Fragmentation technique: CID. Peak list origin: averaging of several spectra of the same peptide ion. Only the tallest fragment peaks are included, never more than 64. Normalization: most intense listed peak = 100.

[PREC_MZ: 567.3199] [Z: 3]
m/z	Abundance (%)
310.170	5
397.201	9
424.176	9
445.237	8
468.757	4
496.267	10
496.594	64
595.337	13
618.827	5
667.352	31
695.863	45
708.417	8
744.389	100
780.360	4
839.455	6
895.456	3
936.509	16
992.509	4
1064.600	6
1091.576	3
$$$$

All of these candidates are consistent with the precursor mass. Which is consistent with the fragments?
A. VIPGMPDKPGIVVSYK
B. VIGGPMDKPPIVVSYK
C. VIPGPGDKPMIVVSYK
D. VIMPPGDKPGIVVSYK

VIPGPGDKPMIVVSYK, labeled C.

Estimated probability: 99%
Peak identities: y2 at 310.170, y3 at 397.201, y4 at 496.267, y5 at 595.337, y6 at 708.417, y7 at 839.455, y8 at 936.509, y8++ at 468.757, y9 at 1064.600, y11++ at 618.827, y12++ at 667.352, y13++ at 695.863, y14++ at 744.389, y14+++ at 496.594, b10 at 992.509, int PGPGD at 424.176